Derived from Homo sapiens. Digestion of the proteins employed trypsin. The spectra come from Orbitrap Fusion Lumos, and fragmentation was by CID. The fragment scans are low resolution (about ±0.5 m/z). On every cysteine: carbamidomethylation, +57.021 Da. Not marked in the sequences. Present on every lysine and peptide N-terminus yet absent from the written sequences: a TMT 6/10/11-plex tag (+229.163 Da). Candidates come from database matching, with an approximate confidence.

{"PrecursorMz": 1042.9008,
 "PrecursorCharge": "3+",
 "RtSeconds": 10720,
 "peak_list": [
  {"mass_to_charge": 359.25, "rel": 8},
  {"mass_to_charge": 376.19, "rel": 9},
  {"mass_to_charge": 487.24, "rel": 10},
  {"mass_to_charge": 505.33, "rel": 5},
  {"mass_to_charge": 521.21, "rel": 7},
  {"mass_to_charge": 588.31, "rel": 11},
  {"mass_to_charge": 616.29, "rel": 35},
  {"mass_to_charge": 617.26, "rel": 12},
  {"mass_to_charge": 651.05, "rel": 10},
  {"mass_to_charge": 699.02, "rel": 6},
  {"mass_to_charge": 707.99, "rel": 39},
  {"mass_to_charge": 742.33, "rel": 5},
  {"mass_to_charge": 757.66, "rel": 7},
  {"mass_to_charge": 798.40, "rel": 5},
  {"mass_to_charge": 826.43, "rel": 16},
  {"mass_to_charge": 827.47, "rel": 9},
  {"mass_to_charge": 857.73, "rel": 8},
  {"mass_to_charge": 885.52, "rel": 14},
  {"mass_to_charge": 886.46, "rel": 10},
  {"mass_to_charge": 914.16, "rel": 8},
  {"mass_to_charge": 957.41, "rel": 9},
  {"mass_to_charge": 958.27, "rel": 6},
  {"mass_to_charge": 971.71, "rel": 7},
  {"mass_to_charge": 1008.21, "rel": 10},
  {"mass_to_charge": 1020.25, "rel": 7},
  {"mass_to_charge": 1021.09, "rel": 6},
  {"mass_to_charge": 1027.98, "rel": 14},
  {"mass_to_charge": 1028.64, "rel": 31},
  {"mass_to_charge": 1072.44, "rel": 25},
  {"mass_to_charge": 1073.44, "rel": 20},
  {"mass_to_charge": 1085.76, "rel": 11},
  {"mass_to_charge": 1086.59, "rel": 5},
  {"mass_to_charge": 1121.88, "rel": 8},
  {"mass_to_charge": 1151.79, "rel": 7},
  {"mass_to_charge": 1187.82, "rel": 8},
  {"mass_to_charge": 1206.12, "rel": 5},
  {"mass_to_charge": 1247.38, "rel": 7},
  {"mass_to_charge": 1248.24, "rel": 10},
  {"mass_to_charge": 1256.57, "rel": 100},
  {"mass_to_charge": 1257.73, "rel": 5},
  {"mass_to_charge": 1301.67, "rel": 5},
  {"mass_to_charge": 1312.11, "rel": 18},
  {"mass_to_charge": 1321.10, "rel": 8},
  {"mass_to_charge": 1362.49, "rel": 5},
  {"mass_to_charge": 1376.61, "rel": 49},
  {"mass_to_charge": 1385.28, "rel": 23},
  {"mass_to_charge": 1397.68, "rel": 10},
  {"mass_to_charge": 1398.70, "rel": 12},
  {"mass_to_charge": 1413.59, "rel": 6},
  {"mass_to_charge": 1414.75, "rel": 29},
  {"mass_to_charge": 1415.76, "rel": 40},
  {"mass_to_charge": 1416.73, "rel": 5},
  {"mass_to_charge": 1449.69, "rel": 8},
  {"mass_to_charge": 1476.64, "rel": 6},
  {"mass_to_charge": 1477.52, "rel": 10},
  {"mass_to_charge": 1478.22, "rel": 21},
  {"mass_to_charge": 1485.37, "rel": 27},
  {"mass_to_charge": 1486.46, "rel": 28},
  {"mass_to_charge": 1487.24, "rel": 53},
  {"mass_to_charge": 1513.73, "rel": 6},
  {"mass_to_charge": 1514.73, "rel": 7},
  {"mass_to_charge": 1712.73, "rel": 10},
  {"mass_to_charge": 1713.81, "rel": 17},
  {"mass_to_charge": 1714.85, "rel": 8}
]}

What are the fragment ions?
376.19: y1 +K, 505.33: y2 +E, 885.52: y6, 521.21: y7++ +R, 1414.75: y10 +PFE, 707.99: y10++, 1513.73: y11 +V, 757.66: y11++, 1713.81: y13 +SL, 857.73: y13++, 914.16: y14++ +I, 1027.98: y16++ +NN, 1085.76: y17++ +D, 1256.57: y20++ +PIM, 1321.10: y21++ +E, 487.24: b2 +EQ, 616.29: b3 +E, 826.43: b5 +PI, 957.41: b6 +M, 1072.44: b7 +D, 1413.59: b10 +NNI, 1712.73: b13 +SLV, 1376.61: b22++, 1397.68: y10-NH3, 588.31: a3, 617.26: b3 M+1, 827.47: b5 M+1, 886.46: y6 M+1, 958.27: b6 M+1, 1073.44: b7 M+1, 1514.73: y11 M+1, 1714.85: y13 M+1

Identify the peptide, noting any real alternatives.
EQEPIMDNNISLVPFERPAVIEK, 99%

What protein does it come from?
Zinc finger protein Helios (IKZF2, Q9UKS7), residues 246 to 268.

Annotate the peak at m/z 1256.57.
m/z 1256.57: y20++, the last 20 residues (PIMDNNISLVPFERPAVIEK), charge 2+.

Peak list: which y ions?
y1, y2, y6, y7, y10, y11, y13, y14, y16, y17, y20 and y21.